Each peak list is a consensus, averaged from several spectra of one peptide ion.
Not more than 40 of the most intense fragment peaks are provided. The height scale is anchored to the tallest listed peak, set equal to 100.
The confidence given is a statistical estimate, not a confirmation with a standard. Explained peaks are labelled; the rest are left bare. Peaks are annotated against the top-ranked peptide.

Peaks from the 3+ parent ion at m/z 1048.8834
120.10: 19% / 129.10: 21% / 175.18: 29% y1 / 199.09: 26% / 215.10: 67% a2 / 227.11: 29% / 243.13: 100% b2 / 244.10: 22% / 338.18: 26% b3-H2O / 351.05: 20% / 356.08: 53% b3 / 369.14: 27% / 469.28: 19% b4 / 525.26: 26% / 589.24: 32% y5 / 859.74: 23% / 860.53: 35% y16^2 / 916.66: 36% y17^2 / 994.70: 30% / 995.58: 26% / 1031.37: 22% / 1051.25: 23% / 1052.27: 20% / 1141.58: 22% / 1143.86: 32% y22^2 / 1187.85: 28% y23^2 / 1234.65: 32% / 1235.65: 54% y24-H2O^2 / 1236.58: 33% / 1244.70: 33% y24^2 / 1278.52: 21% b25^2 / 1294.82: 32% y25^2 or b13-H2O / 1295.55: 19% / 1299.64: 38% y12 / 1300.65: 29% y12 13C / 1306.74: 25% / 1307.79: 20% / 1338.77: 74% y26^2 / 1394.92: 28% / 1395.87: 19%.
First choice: EIILSTNSGQIGVLPN[Deamidated]HAPINTAVDM[Oxidation]GPLR (prob. 40%); else EIILSTNSGQ[Deamidated]IGVLPNHAPINTAVDM[Oxidation]GPLR (prob. 30%); else EIILSTNSGQIGVLPNHAPIN[Deamidated]TAVDM[Oxidation]GPLR (prob. 15%)
The peaks do not settle the modification site.
From protein: ATP synthase epsilon chain, chloroplastic (atpE, P00835) | Residues: 21-50

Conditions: The sample originates from Zea mays. Precursors were fragmented using HCD. Fragment tolerance: 0.5 m/z.